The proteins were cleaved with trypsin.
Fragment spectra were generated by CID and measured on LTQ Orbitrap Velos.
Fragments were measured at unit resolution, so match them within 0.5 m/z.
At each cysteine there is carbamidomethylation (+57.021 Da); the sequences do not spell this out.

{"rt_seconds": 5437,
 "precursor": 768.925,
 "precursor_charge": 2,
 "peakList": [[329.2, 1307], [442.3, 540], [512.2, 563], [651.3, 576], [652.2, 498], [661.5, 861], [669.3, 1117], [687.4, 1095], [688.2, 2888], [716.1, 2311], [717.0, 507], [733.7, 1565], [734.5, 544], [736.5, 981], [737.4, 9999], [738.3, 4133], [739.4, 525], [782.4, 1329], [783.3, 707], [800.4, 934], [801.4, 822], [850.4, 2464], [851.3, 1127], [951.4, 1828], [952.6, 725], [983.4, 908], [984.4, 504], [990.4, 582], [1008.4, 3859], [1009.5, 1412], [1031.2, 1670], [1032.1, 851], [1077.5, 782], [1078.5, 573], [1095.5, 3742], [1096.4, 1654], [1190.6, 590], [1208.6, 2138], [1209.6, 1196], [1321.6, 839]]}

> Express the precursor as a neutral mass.
From (m/z − 1.00728) × 2 we get 1535.835 Da.

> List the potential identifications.
  SQILSGTLPQDELK(+8)	confident

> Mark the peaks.
737.4 is y_6 | 850.4 is y_7 | 951.4 is y_8 | 1008.4 is y_9 | 1095.5 is y_10 | 1208.6 is y_11 | 1321.6 is y_12 | 661.5 is y_12++ | 329.2 is b_3 | 442.3 is b_4 | 687.4 is b_7 | 800.4 is b_8 | 990.4 is y_9-H2O | 1077.5 is y_10-H2O | 1190.6 is y_11-H2O | 669.3 is b_7-H2O | 782.4 is b_8-H2O | 738.3 is y_6 13C | 851.3 is y_7 13C | 1009.5 is y_9 13C | 1096.4 is y_10 13C | 1209.6 is y_11 13C

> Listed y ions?
y6, y7, y8, y9, y10, y11 and y12.

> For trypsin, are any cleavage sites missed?
No site was missed.

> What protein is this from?
Dedicator of cytokinesis protein 1 (DOCK1, Q14185), residues 130 to 143.

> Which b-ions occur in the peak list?
b3, b4, b7 and b8.